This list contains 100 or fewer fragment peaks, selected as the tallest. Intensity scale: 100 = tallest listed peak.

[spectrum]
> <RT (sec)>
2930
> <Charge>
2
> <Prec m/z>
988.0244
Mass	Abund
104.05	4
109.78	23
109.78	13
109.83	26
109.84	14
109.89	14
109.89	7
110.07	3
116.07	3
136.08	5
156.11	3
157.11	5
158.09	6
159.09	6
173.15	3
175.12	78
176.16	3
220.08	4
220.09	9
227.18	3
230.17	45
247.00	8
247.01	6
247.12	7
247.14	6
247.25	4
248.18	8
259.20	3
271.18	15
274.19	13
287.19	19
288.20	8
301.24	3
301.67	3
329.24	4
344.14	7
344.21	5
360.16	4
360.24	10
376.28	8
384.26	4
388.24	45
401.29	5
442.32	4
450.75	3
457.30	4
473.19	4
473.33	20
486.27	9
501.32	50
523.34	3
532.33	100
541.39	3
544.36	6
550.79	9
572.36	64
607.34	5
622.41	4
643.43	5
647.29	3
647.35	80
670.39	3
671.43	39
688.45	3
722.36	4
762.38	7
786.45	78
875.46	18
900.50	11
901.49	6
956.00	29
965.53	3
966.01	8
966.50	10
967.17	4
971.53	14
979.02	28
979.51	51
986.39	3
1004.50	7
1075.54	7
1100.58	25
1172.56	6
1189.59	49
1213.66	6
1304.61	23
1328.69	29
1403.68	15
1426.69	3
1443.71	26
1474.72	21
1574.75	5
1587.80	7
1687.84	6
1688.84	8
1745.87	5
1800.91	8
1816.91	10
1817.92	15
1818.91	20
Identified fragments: imm(M) (104.05) | y1-H2O (157.11) | y1-NH3 (158.09) | y1 (175.12) | internal-IL (227.18) | intact tag (230.17) | a1 (259.20) | y2-NH3 (271.18) | b1 (287.19) | y2 (288.20) | internal-LDD (344.14) | internal-DMI (360.16) | a2 (360.24) | y3-NH3 (384.26) | b2 (388.24) | y3 (401.29) | internal-ELDD (473.19) | a3 (473.33) | b3 (501.32) | y4 (532.33) | a4 (544.36) | b4 (572.36) | a5 (643.43) | y5 (647.35) | b5 (671.43) | y6 (762.38) | b6 (786.45) | y7 (875.46) | b7 (900.50) | b8 (971.53) | precursor-H2O++ (979.02) | precursor-NH3++ (979.51) | y8 (1004.50) | y9 (1075.54) | b9 (1100.58) | y10-NH3 (1172.56) | y10 (1189.59) | b10 (1213.66) | y11 (1304.61) | b11 (1328.69) | y12 (1403.68) | b12-NH3 (1426.69) | b12 (1443.71) | y13 (1474.72) | b13 (1574.75) | y14 (1587.80) | b14 (1687.84) | y15 (1688.84) | b15 (1800.91)
Sequence: (+229.16)-GTIAVDNAELDDMILR (near certain, 99%)
Precursor error: +2.4 ppm
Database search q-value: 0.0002
Protein: Glutamate--tRNA ligase (gltX, A0ABX6NET2)
Location: 161-176
Protein's organism: Oceanidesulfovibrio marinus
Residues whose order the peaks leave open: none

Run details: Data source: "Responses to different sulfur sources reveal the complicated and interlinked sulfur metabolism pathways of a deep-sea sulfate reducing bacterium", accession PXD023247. The specimen is from Oceanidesulfovibrio marinus. Conditions of this sample: run type: fraction series; strain: CS1; material: cells. Enzyme: trypsin. Fragmentation by HCD; spectra measured on Q Exactive Plus.